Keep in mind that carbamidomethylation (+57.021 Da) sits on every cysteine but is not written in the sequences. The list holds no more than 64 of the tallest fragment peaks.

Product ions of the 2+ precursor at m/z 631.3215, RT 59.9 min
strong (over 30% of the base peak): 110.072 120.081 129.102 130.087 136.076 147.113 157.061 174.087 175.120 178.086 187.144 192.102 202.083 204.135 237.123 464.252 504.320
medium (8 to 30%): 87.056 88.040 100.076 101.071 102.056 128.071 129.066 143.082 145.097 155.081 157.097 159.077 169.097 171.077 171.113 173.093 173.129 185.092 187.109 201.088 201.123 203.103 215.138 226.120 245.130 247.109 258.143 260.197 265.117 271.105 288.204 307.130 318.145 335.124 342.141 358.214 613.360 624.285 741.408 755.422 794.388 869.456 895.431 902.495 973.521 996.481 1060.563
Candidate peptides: {"NSSAFNHPFIK": 0.99}
Mass error: +2.6 ppm
Share of listed intensity explained: 38%
Species: Caenorhabditis elegans
Observed mass: 1260.628 Da
Assignments: 87.056: a1, 110.072: imm. H, 120.081: imm. F, 129.102: y1-H2O, 130.087: y1-NH3, 147.113: y1, 174.087: a2, 202.083: b2, 260.197: y2, 271.105: b3-H2O, 342.141: b4-H2O, 358.214: internal-PFI, 504.320: y4, 755.422: y6, 902.495: y7, 973.521: y8, 1060.563: y9

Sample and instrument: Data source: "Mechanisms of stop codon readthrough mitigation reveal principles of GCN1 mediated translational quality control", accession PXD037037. Organisms in this study: Caenorhabditis elegans and Homo sapiens. Digested with trypsin. Instrument used: Q Exactive HF. Fragmentation used: HCD.